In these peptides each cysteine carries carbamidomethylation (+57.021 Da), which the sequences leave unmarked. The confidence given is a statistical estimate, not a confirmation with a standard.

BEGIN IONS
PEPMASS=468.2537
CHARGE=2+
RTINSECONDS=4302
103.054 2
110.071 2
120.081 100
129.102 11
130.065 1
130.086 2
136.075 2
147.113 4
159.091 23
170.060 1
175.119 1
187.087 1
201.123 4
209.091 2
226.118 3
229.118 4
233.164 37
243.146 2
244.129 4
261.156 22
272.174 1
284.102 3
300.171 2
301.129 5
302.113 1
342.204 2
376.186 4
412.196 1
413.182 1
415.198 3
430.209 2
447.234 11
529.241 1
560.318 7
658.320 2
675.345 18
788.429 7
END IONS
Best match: FLDLWNK
Chance of being right: 99%
Formula: C46H66N10O11
Calculated mass: 934.4913 Da
Mass error: +1.7 ppm
Backbone bonds with an ion: 6 of 6
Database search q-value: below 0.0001
Source protein: DCN1-like protein 1 (DCUN1D1, Q96GG9)
Position in protein: 192-198
Fragment assignments: y1 +K = 147.11 | y3 +WN = 447.23 | y4 +L = 560.32 | y6 +LD = 788.43 | b2 +FL = 261.16 | b3 +D = 376.19 | b5 +LW = 675.35 | y1-H2O = 129.10 | y1-NH3 = 130.09 | y2-NH3 = 244.13 | y3-NH3 = 430.21 | y5-NH3 = 658.32 | b2-H2O = 243.15 | a2 = 233.16 | LD-CO internal = 201.12 | LD internal = 229.12 | LW-CO internal = 272.17 | LW internal = 300.17 | WN internal = 301.13 | LDL internal = 342.20 | DLW internal = 415.20 | DLWN internal = 529.24 | imm F = 120.08 | imm W = 159.09

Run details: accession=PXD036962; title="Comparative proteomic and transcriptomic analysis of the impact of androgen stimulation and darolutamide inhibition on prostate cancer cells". Species sampled: Homo sapiens. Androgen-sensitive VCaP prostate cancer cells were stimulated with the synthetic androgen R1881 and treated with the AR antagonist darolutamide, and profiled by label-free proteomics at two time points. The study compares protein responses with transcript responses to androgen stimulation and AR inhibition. Sample details: strain: VCaP; material: prostate cancer cell line. Digestion: trypsin. MS2 spectra: HCD, acquired on Q Exactive Plus.